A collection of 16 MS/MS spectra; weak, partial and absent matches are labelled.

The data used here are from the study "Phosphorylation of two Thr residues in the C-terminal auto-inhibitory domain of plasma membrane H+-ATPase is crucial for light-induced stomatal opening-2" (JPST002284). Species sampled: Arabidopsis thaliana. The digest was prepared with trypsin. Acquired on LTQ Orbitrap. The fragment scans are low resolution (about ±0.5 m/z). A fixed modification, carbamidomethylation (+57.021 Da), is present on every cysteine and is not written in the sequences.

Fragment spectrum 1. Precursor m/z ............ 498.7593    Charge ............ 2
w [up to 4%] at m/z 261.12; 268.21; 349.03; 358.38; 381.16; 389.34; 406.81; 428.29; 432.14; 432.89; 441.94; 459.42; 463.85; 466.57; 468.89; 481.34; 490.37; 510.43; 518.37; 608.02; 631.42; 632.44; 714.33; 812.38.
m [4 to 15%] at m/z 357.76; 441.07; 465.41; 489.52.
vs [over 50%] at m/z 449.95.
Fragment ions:
b_3-H3PO4: 268.21
y_6-H3PO4 2+: 357.76
y_6 2+: 406.81
parent-H3PO4 2+: 449.95
y_5: 631.42
y_5 isotope: 632.44
Peptide call: ALT(ph)LEKNK (0.99)

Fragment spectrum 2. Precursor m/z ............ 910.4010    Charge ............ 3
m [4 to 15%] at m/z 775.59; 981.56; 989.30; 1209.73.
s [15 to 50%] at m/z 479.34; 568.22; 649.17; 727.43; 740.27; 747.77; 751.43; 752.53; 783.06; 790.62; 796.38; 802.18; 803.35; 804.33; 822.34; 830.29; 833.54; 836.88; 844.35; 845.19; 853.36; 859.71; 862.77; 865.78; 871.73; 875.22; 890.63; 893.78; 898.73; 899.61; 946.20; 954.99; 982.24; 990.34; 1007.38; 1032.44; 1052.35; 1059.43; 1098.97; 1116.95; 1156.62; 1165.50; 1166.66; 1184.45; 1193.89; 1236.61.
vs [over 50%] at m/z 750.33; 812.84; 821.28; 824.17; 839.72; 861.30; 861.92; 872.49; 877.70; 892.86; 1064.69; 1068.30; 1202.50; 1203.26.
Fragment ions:
b_7-H3PO4: 568.22
y_6: 649.17
b_15 2+: 747.77
y_7: 750.33
y_7 isotope: 751.43
b_16 2+: 783.06
y_25 3+: 802.18
b_18-H3PO4 2+: 812.84
y_8: 821.28
y_8 isotope: 822.34
b_17 2+: 833.54
y_17 2+: 839.72
b_18 2+: 861.92
parent-H3PO4 3+: 877.70
b_20 2+: 954.99
b_21-H2O 2+: 981.56
b_21 2+ or y_10-NH3: 990.34
y_10: 1007.38
y_21 2+: 1032.44
b_11: 1052.35
y_11: 1064.69
y_22 2+: 1068.30
y_12: 1165.50
y_12 isotope: 1166.66
b_25 2+: 1184.45
y_25 2+: 1202.50
y_13: 1236.61
Peptide call: SGT(ph)PGDASGNKPQTDATGVSATDTASQK (0.60); else S(ph)GTPGDASGNKPQTDATGVSATDTASQK (0.40)

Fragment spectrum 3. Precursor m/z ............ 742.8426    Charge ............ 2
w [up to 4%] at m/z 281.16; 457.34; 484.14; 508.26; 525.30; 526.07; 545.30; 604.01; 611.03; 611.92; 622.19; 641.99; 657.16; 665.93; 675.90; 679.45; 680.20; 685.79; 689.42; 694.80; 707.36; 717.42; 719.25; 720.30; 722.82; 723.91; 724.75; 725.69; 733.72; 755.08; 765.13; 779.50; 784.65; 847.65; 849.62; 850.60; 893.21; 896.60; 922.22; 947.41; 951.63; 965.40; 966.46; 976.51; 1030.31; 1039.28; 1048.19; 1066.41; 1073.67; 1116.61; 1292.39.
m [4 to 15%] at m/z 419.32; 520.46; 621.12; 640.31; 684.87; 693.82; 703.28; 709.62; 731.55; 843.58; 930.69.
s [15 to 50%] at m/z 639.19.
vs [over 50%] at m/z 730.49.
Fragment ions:
y_3: 419.32
b_5-H3PO4: 457.34
y_4: 520.46
b_7-H3PO4: 657.16
parent-H3PO4 2+: 693.82
y_6: 730.49
y_6 isotope: 731.55
y_7: 843.58
y_8: 930.69
b_9-H2O: 947.41
b_9: 965.40
b_9 isotope: 966.46
b_10: 1066.41
y_10: 1116.61
Peptide call: NS(ph)SDASLPITPFR (0.55); else NSS(ph)DASLPITPFR (0.40)

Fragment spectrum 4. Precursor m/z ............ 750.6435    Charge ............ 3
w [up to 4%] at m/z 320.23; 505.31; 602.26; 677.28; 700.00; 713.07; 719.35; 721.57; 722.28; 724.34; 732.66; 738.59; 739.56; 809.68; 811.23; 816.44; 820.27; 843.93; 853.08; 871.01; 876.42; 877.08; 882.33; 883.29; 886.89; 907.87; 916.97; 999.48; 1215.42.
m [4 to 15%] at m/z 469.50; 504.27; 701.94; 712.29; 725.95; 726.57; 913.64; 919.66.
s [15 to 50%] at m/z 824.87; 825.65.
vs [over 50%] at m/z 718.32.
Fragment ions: none made
Peptide call: no peptide assigned

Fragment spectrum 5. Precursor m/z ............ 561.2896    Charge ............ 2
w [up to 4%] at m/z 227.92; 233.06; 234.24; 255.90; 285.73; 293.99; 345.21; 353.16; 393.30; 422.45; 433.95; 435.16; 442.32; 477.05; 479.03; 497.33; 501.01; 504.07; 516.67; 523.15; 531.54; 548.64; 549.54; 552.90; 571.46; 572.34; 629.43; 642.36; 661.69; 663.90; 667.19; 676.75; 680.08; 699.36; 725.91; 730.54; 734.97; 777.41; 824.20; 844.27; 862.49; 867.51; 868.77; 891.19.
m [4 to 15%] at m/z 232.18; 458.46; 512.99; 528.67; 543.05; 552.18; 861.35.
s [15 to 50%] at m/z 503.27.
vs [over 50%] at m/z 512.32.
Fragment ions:
y_2: 232.18
y_3: 345.21
y_4: 458.46
parent-H3PO4 2+: 512.32
a_5: 523.15
parent-H2O 2+: 552.18
y_5: 571.46
y_5 isotope: 572.34
Peptide call: SS(ph)PQALILGR (0.55); else S(ph)SPQALILGR (0.45)

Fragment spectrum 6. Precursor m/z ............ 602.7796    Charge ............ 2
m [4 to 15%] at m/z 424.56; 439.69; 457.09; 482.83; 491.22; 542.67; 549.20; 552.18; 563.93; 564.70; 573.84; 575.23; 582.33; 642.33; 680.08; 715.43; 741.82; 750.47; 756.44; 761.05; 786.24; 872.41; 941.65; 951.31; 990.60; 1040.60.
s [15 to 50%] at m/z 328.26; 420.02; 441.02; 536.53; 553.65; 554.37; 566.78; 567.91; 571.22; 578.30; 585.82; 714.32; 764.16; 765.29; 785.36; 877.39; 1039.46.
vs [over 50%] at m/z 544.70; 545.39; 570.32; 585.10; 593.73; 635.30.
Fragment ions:
b_3: 328.26
y_3: 420.02
y_4: 491.22
b_5-H2O: 552.18
parent-H3PO4 2+: 553.65
b_5: 570.32
b_5 isotope: 571.22
y_5: 578.30
parent-H2O 2+: 593.73
y_6: 635.30
b_7: 714.32
b_7 isotope: 715.43
y_7: 764.16
b_8: 785.36
b_8 isotope: 786.24
b_9: 872.41
y_8: 877.39
y_9: 990.60
b_10: 1039.46
b_10 isotope: 1040.60
Peptide call: TILLEGSASS(ph)F (0.70); else TILLEGSAS(ph)SF (0.30)

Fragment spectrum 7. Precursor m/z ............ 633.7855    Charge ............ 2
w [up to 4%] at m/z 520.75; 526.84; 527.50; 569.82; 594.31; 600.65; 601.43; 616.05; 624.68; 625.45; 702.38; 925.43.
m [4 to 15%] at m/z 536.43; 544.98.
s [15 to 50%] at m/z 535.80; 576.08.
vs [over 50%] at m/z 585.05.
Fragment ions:
y_9-H3PO4 2+: 520.75
parent-H3PO4 2+: 585.05
parent-H2O 2+: 624.68
b_8-H3PO4: 925.43
Peptide call: KRLS(ph)FSGS(ph)PK (0.60); else KRLS(ph)FS(ph)GSPK (0.15); else KRLSFS(ph)GS(ph)PK (0.15)

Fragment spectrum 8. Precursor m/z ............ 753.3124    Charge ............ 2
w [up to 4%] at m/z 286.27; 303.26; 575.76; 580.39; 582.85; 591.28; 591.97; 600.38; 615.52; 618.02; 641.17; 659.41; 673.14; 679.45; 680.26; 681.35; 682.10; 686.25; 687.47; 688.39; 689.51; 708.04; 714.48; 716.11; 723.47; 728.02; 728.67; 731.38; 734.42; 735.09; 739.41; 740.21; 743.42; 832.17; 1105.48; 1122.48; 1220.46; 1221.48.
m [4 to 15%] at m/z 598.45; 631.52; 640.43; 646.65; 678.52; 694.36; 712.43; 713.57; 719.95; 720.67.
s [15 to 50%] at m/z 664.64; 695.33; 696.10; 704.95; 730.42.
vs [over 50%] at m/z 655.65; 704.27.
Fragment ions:
b_2: 286.27
b_4-H2O: 591.28
b_10-H3PO4 2+: 631.52
b_5-H3PO4: 678.52
b_5-H3PO4 isotope: 679.45
parent-H3PO4 2+: 704.27
y_6-H2O: 712.43
y_6: 730.42
y_6 isotope: 731.38
y_9-H3PO4: 1122.48
y_9: 1220.46
y_9 isotope: 1221.48
Peptide call: RES(ph)RS(ph)PPPYEK (0.65); else RESRS(ph)PPPY(ph)EK (0.20); else RES(ph)RSPPPY(ph)EK (0.05)

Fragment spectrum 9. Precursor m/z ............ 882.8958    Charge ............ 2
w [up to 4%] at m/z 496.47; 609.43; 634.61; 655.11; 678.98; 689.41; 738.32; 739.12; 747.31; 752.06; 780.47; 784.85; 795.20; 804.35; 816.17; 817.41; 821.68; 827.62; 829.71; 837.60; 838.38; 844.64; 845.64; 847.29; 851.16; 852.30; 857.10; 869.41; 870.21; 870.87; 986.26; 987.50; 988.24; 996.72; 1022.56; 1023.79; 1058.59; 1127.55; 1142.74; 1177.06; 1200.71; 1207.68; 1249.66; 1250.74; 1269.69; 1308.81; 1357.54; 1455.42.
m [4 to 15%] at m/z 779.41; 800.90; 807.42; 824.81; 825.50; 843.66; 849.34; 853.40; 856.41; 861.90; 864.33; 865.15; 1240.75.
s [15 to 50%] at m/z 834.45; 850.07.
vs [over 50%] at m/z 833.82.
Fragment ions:
y_4: 609.43
y_12-H3PO4 2+: 689.41
y_12 2+: 738.32
y_6: 779.41
y_6 isotope: 780.47
parent-H3PO4 2+: 833.82
b_8-H2O: 853.40
b_9: 986.26
y_8: 1022.56
b_11-H3PO4: 1058.59
y_11: 1308.81
b_13-H3PO4: 1357.54
Peptide call: SSDS(ph)TGKQDGLLWYK (0.90); else S(ph)SDSTGKQDGLLWYK (0.05)

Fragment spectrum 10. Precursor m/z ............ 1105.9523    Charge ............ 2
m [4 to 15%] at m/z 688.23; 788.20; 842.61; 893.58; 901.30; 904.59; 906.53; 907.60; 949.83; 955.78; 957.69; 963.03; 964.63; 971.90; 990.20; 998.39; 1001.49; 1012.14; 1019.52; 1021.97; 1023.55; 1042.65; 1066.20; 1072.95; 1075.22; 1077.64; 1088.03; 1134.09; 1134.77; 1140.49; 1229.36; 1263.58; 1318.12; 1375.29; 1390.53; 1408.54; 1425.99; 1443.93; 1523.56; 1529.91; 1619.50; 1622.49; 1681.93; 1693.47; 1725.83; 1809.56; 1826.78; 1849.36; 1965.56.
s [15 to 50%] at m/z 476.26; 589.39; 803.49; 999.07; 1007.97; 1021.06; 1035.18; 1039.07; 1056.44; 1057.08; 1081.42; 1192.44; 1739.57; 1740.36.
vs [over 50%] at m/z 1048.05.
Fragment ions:
y_4: 476.26
y_5: 589.39
y_7: 803.49
y_8: 904.59
y_16 2+: 964.63
y_9-H2O: 1001.49
y_17-H2O 2+: 1012.14
y_9: 1019.52
y_17 2+: 1021.06
parent-H3PO4 2+: 1057.08
b_10: 1192.44
y_11: 1263.58
b_12-H2O: 1390.53
b_12: 1408.54
b_13: 1523.56
y_15-NH3: 1809.56
y_15: 1826.78
Peptide call: AVITTS(ph)S(ph)QEDDTDVLDDVK (0.60); else AVITT(ph)SS(ph)QEDDTDVLDDVK (0.15); else AVITT(ph)S(ph)SQEDDTDVLDDVK (0.10); else AVIT(ph)TSS(ph)QEDDTDVLDDVK (0.05)

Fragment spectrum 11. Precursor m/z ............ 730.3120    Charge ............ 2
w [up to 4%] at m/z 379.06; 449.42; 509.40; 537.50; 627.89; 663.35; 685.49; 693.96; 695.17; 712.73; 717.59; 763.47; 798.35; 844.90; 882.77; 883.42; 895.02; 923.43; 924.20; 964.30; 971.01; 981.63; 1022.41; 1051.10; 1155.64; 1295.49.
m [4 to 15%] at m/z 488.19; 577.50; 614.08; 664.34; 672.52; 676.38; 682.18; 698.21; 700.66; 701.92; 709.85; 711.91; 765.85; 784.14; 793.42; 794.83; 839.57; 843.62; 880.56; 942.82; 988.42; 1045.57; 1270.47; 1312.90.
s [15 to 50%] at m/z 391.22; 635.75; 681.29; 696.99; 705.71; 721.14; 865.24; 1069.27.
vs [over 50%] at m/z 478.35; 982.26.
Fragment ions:
y_3: 391.22
y_4: 478.35
y_5: 577.50
y_11 2+: 635.75
y_6: 676.38
parent-H3PO4 2+: 681.29
b_5: 696.99
parent-H2O 2+: 721.14
y_7: 763.47
b_6: 784.14
b_7-H2O: 865.24
b_8-H2O: 964.30
b_8: 982.26
y_9: 988.42
b_9: 1069.27
y_11: 1270.47
b_11-H2O: 1295.49
Peptide call: (ac)-M(ox)DS(ph)PQSVVSPFK (0.99)

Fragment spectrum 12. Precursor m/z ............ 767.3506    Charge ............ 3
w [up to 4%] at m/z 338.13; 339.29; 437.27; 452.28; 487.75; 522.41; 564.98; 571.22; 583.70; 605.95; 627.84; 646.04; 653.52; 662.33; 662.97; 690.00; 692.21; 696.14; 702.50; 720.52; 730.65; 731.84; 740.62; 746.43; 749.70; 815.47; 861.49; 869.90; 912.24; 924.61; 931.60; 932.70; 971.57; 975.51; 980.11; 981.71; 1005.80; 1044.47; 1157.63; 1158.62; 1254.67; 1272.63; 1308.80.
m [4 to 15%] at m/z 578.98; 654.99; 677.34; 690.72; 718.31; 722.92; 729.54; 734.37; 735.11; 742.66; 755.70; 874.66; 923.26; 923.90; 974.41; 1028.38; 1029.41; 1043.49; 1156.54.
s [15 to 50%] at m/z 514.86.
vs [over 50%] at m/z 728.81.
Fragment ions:
b_4-H2O: 437.27
y_8 2+: 514.86
y_9-H3PO4 2+: 522.41
y_10-H3PO4 2+: 605.95
y_10 2+: 654.99
y_5: 677.34
b_13 2+: 728.81
parent-H3PO4 3+: 735.11
y_8: 1028.38
y_8 isotope: 1029.41
y_9-H3PO4: 1043.49
y_9-H3PO4 isotope: 1044.47
b_11-H2O: 1254.67
Peptide call: EPLDPQKAIS(ph)LPSS(ph)PQNYR (0.85); else EPLDPQKAIS(ph)LPS(ph)SPQNYR (0.15)

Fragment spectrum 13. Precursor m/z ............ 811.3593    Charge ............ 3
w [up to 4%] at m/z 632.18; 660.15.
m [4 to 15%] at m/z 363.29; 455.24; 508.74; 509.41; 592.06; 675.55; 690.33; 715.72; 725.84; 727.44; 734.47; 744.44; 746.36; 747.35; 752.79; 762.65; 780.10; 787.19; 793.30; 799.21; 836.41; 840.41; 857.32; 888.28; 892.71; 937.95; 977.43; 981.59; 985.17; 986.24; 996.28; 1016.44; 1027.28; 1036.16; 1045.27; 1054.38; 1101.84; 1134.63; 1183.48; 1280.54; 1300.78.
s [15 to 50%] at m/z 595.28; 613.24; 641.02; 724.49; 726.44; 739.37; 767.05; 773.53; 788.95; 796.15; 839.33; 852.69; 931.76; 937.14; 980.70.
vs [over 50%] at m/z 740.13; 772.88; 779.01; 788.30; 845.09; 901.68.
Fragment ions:
y_3: 363.29
b_4-H2O: 455.24
y_9 2+: 508.74
b_6-H2O: 613.24
y_11 2+: 641.02
b_12-H3PO4 2+: 660.15
y_12-H3PO4 2+: 675.55
y_6: 690.33
y_12 2+: 724.49
b_7-H2O: 726.44
b_7-H2O isotope: 727.44
y_13-H3PO4 2+: 739.37
b_7: 744.44
parent-H3PO4 3+: 779.01
y_13 2+: 788.30
y_14-H3PO4 2+: 796.15
b_8-H2O: 839.33
b_8-H2O isotope: 840.41
y_14 2+: 845.09
y_15-H3PO4 2+: 852.69
b_8: 857.32
y_16-H3PO4 2+: 888.28
y_15 2+: 901.68
y_17-H3PO4 2+: 931.76
y_16 2+ or b_17-H3PO4 2+: 937.14
y_17 2+: 980.70
y_18-H3PO4 2+: 996.28
y_9: 1016.44
y_18 2+: 1045.27
y_19 2+: 1101.84
y_10: 1183.48
y_11: 1280.54
Peptide call: ETLESALLKS(ph)PS(ph)PDNNNVSEK (0.99)

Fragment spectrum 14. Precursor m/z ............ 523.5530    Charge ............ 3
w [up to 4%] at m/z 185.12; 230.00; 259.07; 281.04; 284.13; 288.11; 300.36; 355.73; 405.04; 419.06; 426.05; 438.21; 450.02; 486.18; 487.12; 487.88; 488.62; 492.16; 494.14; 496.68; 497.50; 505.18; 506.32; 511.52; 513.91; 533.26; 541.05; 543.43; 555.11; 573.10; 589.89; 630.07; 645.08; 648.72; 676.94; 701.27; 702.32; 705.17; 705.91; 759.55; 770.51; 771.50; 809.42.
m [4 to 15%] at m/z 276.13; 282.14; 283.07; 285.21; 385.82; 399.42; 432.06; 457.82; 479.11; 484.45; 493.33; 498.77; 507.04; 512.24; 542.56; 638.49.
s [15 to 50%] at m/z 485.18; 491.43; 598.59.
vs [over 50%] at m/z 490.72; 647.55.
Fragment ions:
b_2: 276.13
y_3: 485.18
parent-H3PO4 3+: 490.72
y_8-H3PO4 2+: 493.33
y_7 2+: 498.77
y_9 2+ or y_10-H3PO4 2+: 598.59
y_10 2+: 647.55
b_6: 701.27
b_6 isotope: 702.32
Peptide call: CDPLSKSS(ph)EYFR (0.50); else CDPLSKS(ph)SEYFR (0.45)

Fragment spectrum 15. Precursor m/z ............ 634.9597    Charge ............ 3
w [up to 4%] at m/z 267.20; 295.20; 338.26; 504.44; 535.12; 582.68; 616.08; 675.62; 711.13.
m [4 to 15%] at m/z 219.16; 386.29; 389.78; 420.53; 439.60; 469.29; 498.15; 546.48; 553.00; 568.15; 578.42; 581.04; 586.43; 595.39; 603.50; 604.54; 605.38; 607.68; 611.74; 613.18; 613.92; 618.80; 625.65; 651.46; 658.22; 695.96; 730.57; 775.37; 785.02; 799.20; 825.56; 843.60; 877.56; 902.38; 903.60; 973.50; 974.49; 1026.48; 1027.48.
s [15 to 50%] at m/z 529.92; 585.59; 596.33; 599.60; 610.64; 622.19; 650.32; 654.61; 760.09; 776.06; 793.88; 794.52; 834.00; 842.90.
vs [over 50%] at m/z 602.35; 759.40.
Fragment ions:
b_2: 219.16
b_3: 386.29
y_8 2+: 439.60
y_10 2+: 546.48
b_5: 596.33
parent-H3PO4 3+: 602.35
y_6: 650.32
y_6 isotope: 651.46
y_12 2+: 654.61
y_13 2+: 711.13
y_14 2+: 759.40
y_15-H3PO4 2+: 793.88
y_15-H2O 2+: 834.00
y_15 2+: 842.90
y_8: 877.56
b_9: 1026.48
Peptide call: AM(ox)S(ph)PISEVDVKPGFSSR (0.99)

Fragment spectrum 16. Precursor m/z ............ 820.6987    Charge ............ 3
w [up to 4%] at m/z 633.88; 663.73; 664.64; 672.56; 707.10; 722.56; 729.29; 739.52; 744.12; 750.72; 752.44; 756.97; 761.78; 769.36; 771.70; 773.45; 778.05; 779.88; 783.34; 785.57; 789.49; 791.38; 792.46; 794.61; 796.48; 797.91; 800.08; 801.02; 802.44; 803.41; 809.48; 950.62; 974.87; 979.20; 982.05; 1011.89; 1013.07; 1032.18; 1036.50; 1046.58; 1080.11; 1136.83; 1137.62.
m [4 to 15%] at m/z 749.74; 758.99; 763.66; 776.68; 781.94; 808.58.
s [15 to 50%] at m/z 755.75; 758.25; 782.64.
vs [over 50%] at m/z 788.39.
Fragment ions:
y_14 2+: 755.75
y_15-H3PO4 2+: 763.66
parent-H3PO4 3+: 788.39
y_8: 808.58
y_8 isotope: 809.48
Peptide call: RNS(ph)GVQDLS(ph)LGHLDTESSSVAK (0.85)